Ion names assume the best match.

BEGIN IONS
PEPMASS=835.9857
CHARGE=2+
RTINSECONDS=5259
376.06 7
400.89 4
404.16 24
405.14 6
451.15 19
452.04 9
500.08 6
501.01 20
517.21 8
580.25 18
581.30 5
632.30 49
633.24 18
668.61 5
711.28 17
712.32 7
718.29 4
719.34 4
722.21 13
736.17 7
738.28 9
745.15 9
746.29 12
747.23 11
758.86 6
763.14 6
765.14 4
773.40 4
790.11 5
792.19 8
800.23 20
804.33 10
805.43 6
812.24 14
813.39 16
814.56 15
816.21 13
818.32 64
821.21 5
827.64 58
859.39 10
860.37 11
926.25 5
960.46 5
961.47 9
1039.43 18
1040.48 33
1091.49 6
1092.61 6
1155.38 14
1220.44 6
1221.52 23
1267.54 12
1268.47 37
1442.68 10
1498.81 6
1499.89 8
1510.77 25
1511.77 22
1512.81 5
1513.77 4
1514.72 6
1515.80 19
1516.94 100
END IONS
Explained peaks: a1 376.06; b1 404.16; b1 isotope 405.14; y1 451.15; b2 517.21; y2 580.25; y2 isotope 581.30; b3 632.30; b3 isotope 633.24; y3 711.28; y3 isotope 712.32; a4 718.29; b4 746.29; y4 812.24; b5 859.39; b6 960.46; y6 1039.43; b7 1091.49; b8 1220.44; y8 1267.54
Peptide call: (tmtpro)-VLDNLTMEK(tmtpro)
Confidence: firm, 99%
Other contenders: none found
Molecular formula: C61[13C]14H129N13[15N]4O22S
Calculated monoisotopic mass: 1669.9570 Da
Matched intensity: 28%
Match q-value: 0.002
Protein match: Keratin, type I cytoskeletal 9 (KRT9, P35527)
Observed mass: 1669.957 Da
Specificity: one end was not made by the enzyme
Order not shown by the fragments: none

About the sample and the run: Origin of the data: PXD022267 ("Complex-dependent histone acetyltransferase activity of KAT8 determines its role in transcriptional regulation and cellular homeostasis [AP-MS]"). The origin of the sample is Homo sapiens. The sample: strain: THP-1; material: cells, anti-FLAG immunoprecipitate; treatment: anti-FLAG pull-down; mixed bait: parental, FLAG-KANSL2, FLAG-KANSL3, FLAG-KAT8. Enzymatic digestion was performed using trypsin. The measurements used Orbitrap Fusion Lumos as the mass spectrometer and CID for fragmentation. Low-resolution MS/MS; allow 0.5 m/z on fragment masses.